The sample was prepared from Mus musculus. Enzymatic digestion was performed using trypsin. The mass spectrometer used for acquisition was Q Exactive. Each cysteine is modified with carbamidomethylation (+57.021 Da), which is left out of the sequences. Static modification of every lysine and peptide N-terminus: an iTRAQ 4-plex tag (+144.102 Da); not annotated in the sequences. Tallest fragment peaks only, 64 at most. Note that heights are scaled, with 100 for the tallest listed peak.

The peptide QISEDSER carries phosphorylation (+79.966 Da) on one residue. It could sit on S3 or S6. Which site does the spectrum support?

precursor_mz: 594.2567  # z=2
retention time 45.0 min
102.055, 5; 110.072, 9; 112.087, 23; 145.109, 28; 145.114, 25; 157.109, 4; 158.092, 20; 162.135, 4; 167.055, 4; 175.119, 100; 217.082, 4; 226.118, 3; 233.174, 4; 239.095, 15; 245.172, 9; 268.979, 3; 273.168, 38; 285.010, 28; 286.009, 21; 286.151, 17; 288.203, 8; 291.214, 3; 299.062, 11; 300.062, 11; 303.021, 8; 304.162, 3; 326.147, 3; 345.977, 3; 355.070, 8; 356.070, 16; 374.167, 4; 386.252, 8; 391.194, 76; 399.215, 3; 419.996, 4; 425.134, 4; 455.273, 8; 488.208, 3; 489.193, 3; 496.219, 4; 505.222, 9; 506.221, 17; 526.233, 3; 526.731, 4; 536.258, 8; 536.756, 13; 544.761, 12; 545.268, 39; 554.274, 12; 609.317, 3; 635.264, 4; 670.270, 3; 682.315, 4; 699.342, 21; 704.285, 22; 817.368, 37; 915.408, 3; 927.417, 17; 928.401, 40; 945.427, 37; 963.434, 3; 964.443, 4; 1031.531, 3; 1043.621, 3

The peptide is QIS(+79.97)EDSER, with the modification on S3. ion(s): y3 at 391.194, y4 at 506.221 and y5 at 635.264 | fits: S3 | does not fit: S6.

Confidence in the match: 0.99
Peak identities:
102.055: E immonium
112.087: R-17 immonium
145.109: whole tag
157.109: y1-18
158.092: y1-17
175.119: y1
217.082: SE internal
245.172: a1
273.168: b1
286.151: y2-18
304.162: y2
374.167: y3-17
386.252: b2
391.194: y3
455.273: b3-98
488.208: y4-18
489.193: y4-17
506.221: y4
545.268: parent-98^2
635.264: y5
699.342: b5-98
704.285: y6-98
817.368: y7-98